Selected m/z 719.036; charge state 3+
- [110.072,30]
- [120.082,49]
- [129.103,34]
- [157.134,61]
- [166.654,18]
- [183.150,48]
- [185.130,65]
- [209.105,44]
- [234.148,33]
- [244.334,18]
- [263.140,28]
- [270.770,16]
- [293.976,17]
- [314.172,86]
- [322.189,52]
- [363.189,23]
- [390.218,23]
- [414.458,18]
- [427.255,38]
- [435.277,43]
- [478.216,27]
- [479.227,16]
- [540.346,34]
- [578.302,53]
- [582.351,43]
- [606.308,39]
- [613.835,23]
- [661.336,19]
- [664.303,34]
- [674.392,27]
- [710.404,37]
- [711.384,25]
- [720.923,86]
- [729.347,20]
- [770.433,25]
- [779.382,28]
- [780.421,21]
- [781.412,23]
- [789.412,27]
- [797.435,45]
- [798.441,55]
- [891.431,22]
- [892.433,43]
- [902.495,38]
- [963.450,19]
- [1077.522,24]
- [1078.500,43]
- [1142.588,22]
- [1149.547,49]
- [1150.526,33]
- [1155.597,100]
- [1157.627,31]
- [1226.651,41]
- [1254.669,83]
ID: AHILFQSPIADALNWDESK 99%
Calculated mass: 2154.0746 Da; Explained intensity: 28%; Cleavages seen: 11 of 18; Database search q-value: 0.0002; Organism: Saccharomyces cerevisiae; Precursor neutral mass: 2154.086 Da; Residues the ladder does not order: A1-H2, P8-A12, L13-N14, S18-K19
Annotation:
- [110.072,30] Imm-H
- [120.082,49] Imm-F
- [129.103,34] y1-H2O
- [157.134,61] n/a
- [166.654,18] n/a
- [183.150,48] n/a
- [185.130,65] n/a
- [209.105,44] b2
- [234.148,33] y2
- [244.334,18] n/a
- [263.140,28] n/a
- [270.770,16] n/a
- [293.976,17] n/a
- [314.172,86] n/a
- [322.189,52] b3
- [363.189,23] y3
- [390.218,23] b7-H2O 2+
- [414.458,18] n/a
- [427.255,38] n/a
- [435.277,43] b4
- [478.216,27] y4
- [479.227,16] n/a
- [540.346,34] n/a
- [578.302,53] n/a
- [582.351,43] b5
- [606.308,39] n/a
- [613.835,23] n/a
- [661.336,19] n/a
- [664.303,34] y5
- [674.392,27] n/a
- [710.404,37] b6
- [711.384,25] n/a
- [720.923,86] n/a
- [729.347,20] n/a
- [770.433,25] n/a
- [779.382,28] n/a
- [780.421,21] b7-NH3
- [781.412,23] n/a
- [789.412,27] n/a
- [797.435,45] b7
- [798.441,55] n/a
- [891.431,22] y7
- [892.433,43] n/a
- [902.495,38] n/a
- [963.450,19] n/a
- [1077.522,24] n/a
- [1078.500,43] n/a
- [1142.588,22] n/a
- [1149.547,49] n/a
- [1150.526,33] n/a
- [1155.597,100] n/a
- [1157.627,31] n/a
- [1226.651,41] n/a
- [1254.669,83] n/a

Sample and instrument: Organism: Saccharomyces cerevisiae. The sample: material: mitochondria; genotype: wild type; method: Orbitrap Exploris 480, DDA positive mode. The peptides result from digestion with trypsin. Peptides were fragmented with HCD.